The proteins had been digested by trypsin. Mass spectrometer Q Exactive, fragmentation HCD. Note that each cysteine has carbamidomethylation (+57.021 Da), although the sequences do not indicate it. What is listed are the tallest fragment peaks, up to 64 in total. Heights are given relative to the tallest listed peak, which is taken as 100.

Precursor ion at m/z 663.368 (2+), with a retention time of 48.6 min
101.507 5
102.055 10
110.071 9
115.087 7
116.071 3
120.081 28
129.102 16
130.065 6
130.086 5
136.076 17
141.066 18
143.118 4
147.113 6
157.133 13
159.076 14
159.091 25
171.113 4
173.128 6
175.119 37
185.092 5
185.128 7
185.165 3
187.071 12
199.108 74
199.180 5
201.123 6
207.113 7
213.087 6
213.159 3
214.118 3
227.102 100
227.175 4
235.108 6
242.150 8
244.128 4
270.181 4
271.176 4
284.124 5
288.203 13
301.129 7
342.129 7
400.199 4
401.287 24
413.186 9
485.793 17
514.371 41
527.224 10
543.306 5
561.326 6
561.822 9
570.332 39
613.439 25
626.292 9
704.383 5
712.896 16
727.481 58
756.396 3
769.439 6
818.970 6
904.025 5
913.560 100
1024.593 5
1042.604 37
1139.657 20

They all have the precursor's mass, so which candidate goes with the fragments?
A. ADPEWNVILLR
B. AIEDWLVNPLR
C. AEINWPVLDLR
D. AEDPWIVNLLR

ADPEWNVILLR, labeled A. Matched b and y ions by option: 12 for A, 3 for B, 2 for C and 5 for D.

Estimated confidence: near certain
Assigned peaks:
| m/z | ion |
|---|---|
| 102.055 | imm E |
| 159.076 | a2 |
| 159.091 | imm W |
| 175.119 | y1 |
| 185.092 | internal DP-CO |
| 185.165 | internal VI-CO |
| 187.071 | b2 |
| 199.108 | internal PE-CO |
| 199.180 | internal IL-CO |
| 213.087 | internal DP |
| 213.159 | internal VI |
| 214.118 | internal NV |
| 227.102 | internal PE |
| 227.175 | internal IL |
| 271.176 | y2-NH3 |
| 284.124 | b3 |
| 288.203 | y2 |
| 301.129 | internal WN |
| 342.129 | internal DPE |
| 400.199 | internal WNV |
| 401.287 | y3 |
| 514.371 | y4 |
| 527.224 | internal PEWN |
| 561.326 | y9-H2O++ |
| 561.822 | y9-NH3++ |
| 570.332 | y9++ |
| 613.439 | y5 |
| 626.292 | internal PEWNV |
| 727.481 | y6 |
| 913.560 | y7 |
| 1024.593 | y8-H2O |
| 1042.604 | y8 |
| 1139.657 | y9 |